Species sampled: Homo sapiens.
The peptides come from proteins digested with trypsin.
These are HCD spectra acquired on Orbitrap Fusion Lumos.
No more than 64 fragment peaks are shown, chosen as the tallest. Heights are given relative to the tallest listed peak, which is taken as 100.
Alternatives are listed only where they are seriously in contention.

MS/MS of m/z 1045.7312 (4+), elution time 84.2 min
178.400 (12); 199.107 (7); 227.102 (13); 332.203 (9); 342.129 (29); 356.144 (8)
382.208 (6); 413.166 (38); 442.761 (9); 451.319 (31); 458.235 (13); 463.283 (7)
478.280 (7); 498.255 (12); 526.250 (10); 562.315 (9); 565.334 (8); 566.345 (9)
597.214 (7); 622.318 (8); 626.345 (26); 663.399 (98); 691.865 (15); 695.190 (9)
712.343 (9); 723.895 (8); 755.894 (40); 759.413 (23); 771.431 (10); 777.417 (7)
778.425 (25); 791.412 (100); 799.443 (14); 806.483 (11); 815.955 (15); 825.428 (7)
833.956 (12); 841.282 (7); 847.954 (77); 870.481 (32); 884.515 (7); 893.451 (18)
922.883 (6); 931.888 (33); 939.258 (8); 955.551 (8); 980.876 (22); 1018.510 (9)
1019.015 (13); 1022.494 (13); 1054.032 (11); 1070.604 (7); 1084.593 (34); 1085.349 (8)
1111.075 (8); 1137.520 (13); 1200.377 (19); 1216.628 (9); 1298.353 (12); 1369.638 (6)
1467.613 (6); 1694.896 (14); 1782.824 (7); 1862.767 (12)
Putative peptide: [+304.2071]-M[+15.9949]LPHAPGVQMQAIPEDAIPEES[+79.9663]GDEDEDDPDK[+304.2071]
Confidence: confident
Formula: C161[13C]14H274N39[15N]4O68PS2; Calculated monoisotopic mass: 4178.8834 Da; Mass error: +2.9 ppm; Bonds covered: 19 of 31; Order taken from the database: M1-L2, P3-H4, P6-V8, P14-D16, P19-E25
Fragment matches:
int(PE-28)	199.11
int(PE)	227.10
y3^2	332.20
int(PED)	342.13
int(PEE)	356.14
int(PGVQ)	382.21
int(PEDA)	413.17
y1	451.32
int(PEDAI)	526.25
b8^2	562.32
b2	565.33
y2	566.35
b9^2	626.35
y3	663.40
b10^2	691.87
int(PEES[+79.9663]GD)	695.19
b11^2	755.89
y4	778.43
b12^2	791.41
b4	799.44
b5-64	806.48
b13^2	847.95
b5	870.48
y5	893.45
y14-98^2	931.89
y14^2	980.88
b16^2	1018.51
b16^2 M+1	1019.02
y6	1022.49
b17^2	1054.03
y7	1137.52
b13	1694.90
y14-98	1862.77